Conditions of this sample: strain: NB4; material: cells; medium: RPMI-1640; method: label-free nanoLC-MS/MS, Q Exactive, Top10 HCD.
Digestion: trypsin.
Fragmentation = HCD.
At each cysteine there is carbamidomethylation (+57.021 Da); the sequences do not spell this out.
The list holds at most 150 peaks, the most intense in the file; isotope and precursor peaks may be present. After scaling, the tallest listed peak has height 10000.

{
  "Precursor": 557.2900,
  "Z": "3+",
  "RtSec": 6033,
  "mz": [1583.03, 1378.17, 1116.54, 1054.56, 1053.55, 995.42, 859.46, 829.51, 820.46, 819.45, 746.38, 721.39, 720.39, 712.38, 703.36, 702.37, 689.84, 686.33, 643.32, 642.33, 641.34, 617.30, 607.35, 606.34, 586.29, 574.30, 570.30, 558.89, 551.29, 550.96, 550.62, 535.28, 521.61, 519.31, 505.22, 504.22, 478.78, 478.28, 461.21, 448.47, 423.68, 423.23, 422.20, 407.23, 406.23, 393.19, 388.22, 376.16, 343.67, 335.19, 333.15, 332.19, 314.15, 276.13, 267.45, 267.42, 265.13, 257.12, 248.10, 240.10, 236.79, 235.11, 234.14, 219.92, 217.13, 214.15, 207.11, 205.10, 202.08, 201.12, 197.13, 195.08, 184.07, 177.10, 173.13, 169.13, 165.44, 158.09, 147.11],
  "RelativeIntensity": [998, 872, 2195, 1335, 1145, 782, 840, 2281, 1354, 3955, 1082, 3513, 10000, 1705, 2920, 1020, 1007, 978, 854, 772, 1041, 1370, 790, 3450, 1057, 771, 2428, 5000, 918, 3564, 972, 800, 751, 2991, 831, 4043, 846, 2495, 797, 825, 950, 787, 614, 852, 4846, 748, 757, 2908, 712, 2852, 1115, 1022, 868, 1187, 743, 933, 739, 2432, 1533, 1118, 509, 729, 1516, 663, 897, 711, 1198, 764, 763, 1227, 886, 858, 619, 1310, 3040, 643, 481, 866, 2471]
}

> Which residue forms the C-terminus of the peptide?
Lysine, i.e. K.

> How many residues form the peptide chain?
15 residues.

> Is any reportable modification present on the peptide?
Yes, modified as follows: carbamylation on the N-terminus.

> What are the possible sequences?
(+43.01)-GFQQISFVNSIATSK [very high]

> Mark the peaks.
147.11  y1
234.14  y2
335.19  y3
406.23  y4
519.31  y5
606.34  y6
720.39  y7
819.45  y8
1053.55  y10
248.10  b2
376.16  b3
504.22  b4
617.30  b5
388.22  y4-H2O
702.37  y7-H2O
703.36  y7-NH3
686.33  b6-H2O
173.13  int IS-CO
184.07  int NS-H2O
201.12  int IS
202.08  int NS
207.11  int SF-CO
235.11  int SF
257.12  int QQ
276.13  int FQ
407.23  y4 M+1
607.35  y6 M+1
721.39  y7 M+1
1054.56  y10 M+1

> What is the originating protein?
DNA topoisomerase 2-alpha (TOP2A, P11388), residues 307 to 321.

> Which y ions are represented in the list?
y1, y2, y3, y4, y5, y6, y7, y8 and y10.